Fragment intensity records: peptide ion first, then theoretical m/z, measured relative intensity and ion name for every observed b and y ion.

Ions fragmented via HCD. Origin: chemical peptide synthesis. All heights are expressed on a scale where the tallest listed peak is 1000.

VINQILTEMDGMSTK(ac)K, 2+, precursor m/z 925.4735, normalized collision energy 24
147.113=50 "y1",
213.160=70 "b2",
327.203=50 "b3",
455.261=330 "b4",
505.298=80 "y4",
568.345=330 "b5",
681.429=110 "b6",
693.360=210 "y6",
808.387=200 "y7",
939.427=250 "y8",
1068.470=320 "y9",
1169.518=770 "y10",
1282.602=1000 "y11",
1395.686=320 "y12",
1637.787=90 "y14"

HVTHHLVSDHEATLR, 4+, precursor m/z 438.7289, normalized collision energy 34
175.119=440 "y1",
237.135=560 "b2",
288.203=160 "y2",
306.654=680 "b5^2",
338.182=200 "b3",
363.196=360 "b6^2",
363.698=560 "y6^2",
388.528=120 "b10^3",
389.251=360 "y3",
412.730=120 "b7^2",
421.212=120 "y7^2",
426.558=160 "y11^3",
431.543=80 "b11^3",
460.288=1000 "y4",
464.728=320 "y8^2",
472.244=80 "y12^3",
475.241=400 "b4",
513.759=440 "b9^2",
514.262=440 "y9^2",
570.804=80 "y10^2",
589.330=600 "y5",
612.300=80 "b5",
639.333=40 "y11^2",
726.389=120 "y6",
928.448=160 "y8",
1027.517=80 "y9"

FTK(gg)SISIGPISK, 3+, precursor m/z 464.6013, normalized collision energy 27
147.113=30 "y1",
222.644=100 "y4^2",
234.145=180 "y2",
249.123=80 "b2",
251.155=90 "y5^2",
307.697=50 "y6^2",
346.192=10 "b5^2",
347.229=60 "y3",
351.213=20 "y7^2",
389.708=40 "b6^2",
444.282=250 "y4",
446.250=10 "b7^2",
491.261=30 "b3",
501.303=1000 "y5",
572.340=50 "y10^2",
578.293=80 "b4",
614.387=340 "y6",
622.864=40 "y11^2",
623.346=20 "b11^2",
691.377=70 "b5",
701.419=600 "y7",
778.409=190 "b6",
814.503=30 "y8",
901.535=30 "y9"

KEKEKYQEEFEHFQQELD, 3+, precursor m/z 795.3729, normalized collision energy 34
134.045=661 "y1",
247.129=768 "y2",
258.145=304 "b2",
386.240=357 "b3",
403.724=125 "b6^2",
467.753=89 "b7^2",
504.230=54 "y4",
515.282=214 "b4",
532.275=143 "b8^2",
596.796=107 "b9^2",
643.377=214 "b5",
734.851=464 "b11^2",
803.381=1000 "b12^2",
806.441=179 "b6",
876.915=714 "b13^2",
934.499=107 "b7",
940.944=714 "b14^2",
1004.974=232 "b15^2",
1063.542=54 "b8",
1069.495=286 "b16^2",
1192.584=89 "b9",
1339.653=36 "b10",
1468.695=89 "b11"

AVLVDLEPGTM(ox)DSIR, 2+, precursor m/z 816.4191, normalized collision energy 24
171.113=90 "b2",
175.119=10 "y1",
284.197=300 "b3",
375.235=20 "y3",
383.265=100 "b4",
446.713=40 "y8^2",
490.262=10 "y4",
498.292=100 "b5",
611.376=100 "b6",
637.297=10 "y5",
674.824=20 "y12^2",
731.366=30 "y13^2",
738.345=10 "y6",
740.419=160 "b7",
795.367=30 "y7",
892.419=1000 "y8",
1021.462=190 "y9",
1134.546=80 "y10",
1249.573=200 "y11",
1348.641=60 "y12",
1461.725=10 "y13"

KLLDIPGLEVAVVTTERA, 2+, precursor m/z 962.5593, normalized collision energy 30
242.186=51 "b2",
246.156=34 "y2",
355.270=119 "b3",
470.297=288 "b4",
476.246=34 "y4",
577.294=51 "y5",
583.381=712 "b5",
671.372=102 "y13^2",
676.362=51 "y6",
727.914=34 "y14^2",
775.431=34 "y7",
846.468=85 "y8",
850.540=34 "b8",
945.536=85 "y9",
1074.579=102 "y10",
1078.651=17 "b10",
1187.663=17 "y11",
1244.684=85 "y12",
1341.737=1000 "y13",
1347.825=17 "b13",
1454.821=51 "y14"

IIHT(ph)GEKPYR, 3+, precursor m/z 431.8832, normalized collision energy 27
175.119=60 "y1",
218.121=100 "y3^2",
227.175=140 "b2",
282.169=20 "y4^2",
338.182=20 "y2",
364.234=40 "b3",
375.201=50 "y6^2",
435.235=410 "y3",
465.708=30 "y7^2",
534.237=1000 "y8^2",
563.330=70 "y4",
590.779=480 "y9^2",
692.373=20 "y5",
731.312=30 "b6",
749.394=140 "y6",
930.408=30 "y7"